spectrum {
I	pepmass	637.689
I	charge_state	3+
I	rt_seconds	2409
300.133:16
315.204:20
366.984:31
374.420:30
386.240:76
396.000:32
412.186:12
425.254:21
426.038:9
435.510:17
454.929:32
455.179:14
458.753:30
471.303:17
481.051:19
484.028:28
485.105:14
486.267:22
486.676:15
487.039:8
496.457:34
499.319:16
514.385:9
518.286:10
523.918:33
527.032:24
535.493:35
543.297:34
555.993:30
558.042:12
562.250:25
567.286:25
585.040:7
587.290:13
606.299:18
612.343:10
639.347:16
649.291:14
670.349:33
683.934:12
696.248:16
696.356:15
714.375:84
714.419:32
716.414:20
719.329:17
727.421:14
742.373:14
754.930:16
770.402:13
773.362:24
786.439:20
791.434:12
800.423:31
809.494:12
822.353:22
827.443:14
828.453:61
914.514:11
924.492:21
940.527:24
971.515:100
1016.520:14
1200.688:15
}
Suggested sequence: EKDELVILGEASQLAPAK
Est. probability: 0.90
Share of listed intensity explained: 27% | Backbone bonds with an ion: 7 of 17 | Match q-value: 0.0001 | From protein: Uncharacterized protein (BruAb1_1798, Q57B70) | Position in protein: 132-149 | Species: Brucella abortus
Peak annotations: 315.204: y(3), 386.240: y(4), 486.267: y(10)²⁺, 499.319: y(5), 696.356: b(6)-H2O, 714.375: b(6), 714.419: y(7), 827.443: b(7), 940.527: b(8), 971.515: y(10)

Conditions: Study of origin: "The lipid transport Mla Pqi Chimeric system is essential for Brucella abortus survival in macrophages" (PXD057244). Species sampled: Brucella abortus. Recorded for this sample: material: cell lysate; extract: Strep-tag affinity pull-down of MpcA (MagStrep XT beads). Peptides were generated by digestion with trypsin. Which instrument? timsTOF Pro.